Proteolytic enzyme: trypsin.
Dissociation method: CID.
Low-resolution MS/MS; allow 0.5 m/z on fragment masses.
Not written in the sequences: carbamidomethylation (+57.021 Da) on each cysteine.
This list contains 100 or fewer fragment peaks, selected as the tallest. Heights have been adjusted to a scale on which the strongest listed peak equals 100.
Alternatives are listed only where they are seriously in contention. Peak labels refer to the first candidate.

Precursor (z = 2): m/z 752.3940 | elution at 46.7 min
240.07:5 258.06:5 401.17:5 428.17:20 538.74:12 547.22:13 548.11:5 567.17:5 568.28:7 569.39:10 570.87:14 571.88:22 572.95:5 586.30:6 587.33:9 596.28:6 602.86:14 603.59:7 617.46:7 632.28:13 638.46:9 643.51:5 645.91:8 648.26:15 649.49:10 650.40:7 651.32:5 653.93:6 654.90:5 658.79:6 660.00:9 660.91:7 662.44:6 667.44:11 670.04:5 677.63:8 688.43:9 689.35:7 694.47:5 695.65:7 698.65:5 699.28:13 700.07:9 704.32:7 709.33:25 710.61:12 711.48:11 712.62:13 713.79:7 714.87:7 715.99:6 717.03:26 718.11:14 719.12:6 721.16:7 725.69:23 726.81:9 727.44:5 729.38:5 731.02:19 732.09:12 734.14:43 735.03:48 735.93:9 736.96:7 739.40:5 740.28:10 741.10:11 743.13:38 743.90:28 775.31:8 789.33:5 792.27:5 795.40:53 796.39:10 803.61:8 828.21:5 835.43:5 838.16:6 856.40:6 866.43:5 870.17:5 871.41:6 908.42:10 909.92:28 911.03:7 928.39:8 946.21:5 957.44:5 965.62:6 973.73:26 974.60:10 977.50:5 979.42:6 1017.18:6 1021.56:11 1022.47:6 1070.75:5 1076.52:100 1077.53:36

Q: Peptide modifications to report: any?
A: The answer is no.

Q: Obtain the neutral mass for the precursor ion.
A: 1502.773 Da = 2 × (m/z − 1.00728).

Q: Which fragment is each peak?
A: 428.17: b4, 538.74: y10++, 547.22: y5, 548.11: y5 isotope, 568.28: a6, 596.28: b6, 602.86: y11++, 648.26: y6, 667.44: y12++, 709.33: b7, 743.13: precursor-H2O++, 795.40: y7, 796.39: y7 isotope, 856.40: b8, 908.42: y8, 957.44: b9, 979.42: y9, 1076.52: y10, 1077.53: y10 isotope

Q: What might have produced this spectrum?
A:
  VAEQPAIFTGSEVR | 99%

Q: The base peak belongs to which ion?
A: Identity of m/z 1076.52: y10 - the last 10 residues (PAIFTGSEVR), charge 1+.